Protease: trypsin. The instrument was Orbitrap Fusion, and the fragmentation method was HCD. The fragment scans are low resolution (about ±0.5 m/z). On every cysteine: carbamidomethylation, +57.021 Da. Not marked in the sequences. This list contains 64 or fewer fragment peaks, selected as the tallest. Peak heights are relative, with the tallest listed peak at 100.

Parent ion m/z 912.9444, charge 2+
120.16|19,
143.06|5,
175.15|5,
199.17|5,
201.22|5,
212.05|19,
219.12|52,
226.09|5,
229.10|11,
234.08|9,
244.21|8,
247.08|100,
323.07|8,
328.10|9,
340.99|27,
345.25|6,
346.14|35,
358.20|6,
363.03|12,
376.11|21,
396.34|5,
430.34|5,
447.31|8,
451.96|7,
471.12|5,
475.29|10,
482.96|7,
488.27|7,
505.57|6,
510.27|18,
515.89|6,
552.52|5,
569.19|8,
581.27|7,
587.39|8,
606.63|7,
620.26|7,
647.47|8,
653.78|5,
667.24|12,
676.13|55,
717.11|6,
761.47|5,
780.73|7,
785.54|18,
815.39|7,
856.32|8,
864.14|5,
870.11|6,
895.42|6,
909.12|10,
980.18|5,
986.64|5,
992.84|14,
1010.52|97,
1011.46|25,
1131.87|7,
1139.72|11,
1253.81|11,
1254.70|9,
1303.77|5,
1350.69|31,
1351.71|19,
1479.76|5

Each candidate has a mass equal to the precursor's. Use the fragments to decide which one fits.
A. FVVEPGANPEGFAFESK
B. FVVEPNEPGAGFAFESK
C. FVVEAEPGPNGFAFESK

B, which is FVVEPNEPGAGFAFESK.

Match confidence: 0.99
Assignments: 219.12 a2 | 229.10 b2-H2O | 234.08 y2 | 247.08 b2 | 328.10 b3-H2O | 345.25 y3-H2O | 346.14 b3 | 363.03 y3 | 447.31 a4 | 475.29 b4 | 510.27 y4 | 581.27 y5 | 676.13 y13++ | 785.54 y7 | 815.39 b7 | 856.32 y8 | 1010.52 y10 | 1011.46 y10 iso1 | 1139.72 y11 | 1253.81 y12 | 1254.70 y12 iso1 | 1350.69 y13 | 1351.71 y13 iso1 | 1479.76 y14